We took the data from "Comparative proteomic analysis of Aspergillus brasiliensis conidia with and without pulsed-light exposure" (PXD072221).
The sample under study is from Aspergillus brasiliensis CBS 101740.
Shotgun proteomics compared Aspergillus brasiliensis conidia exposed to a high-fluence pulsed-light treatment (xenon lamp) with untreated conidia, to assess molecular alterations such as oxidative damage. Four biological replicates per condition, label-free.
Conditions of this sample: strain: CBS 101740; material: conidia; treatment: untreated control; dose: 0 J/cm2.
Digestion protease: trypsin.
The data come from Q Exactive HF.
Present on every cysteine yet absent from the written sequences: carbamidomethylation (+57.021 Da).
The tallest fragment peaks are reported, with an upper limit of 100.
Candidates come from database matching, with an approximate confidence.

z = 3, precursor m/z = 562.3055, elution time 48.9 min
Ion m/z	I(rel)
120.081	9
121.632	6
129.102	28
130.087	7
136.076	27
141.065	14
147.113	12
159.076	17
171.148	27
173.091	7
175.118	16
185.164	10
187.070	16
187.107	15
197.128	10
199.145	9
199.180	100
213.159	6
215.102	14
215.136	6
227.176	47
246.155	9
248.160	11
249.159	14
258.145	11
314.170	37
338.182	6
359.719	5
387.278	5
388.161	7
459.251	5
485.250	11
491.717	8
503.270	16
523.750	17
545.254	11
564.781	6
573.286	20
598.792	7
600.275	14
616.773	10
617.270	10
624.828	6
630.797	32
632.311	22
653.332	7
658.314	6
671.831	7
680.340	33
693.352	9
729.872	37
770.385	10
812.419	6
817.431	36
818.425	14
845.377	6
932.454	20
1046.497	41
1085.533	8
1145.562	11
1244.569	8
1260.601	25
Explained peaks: y1 at 175.12, y2 at 246.16, y4 at 503.27, y5 at 632.31, y7 at 817.43, y8 at 932.45, y9 at 1046.50, y9^2+ at 523.75, y10 at 1145.56, y10^2+ at 573.29, y11 at 1260.60, y11^2+ at 630.80, y12^2+ at 680.34, y13^2+ at 729.87, b2 at 227.18, y10-NH3^2+ at 564.78, y12-NH3^2+ at 671.83, a2 at 199.18, int. VV-CO at 171.15, int. IV-CO at 185.16, int. VD-CO at 187.11, int. VV at 199.15, int. IV at 213.16, int. VD at 215.10, int. KE at 258.15, int. VVD at 314.17
Leading candidate: IIVVDVNDGKEAWAR
Certainty: 0.99
Modified residues: none
Precursor mass error: +0.1 ppm
Matched intensity: 63%
Bond coverage: 11 of 14
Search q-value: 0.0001
From protein: S-(hydroxymethyl)glutathione dehydrogenase (ASPBRDRAFT_33715, A0A1L9U8G9)
Protein positions: 222-236
Taxon: Aspergillus brasiliensis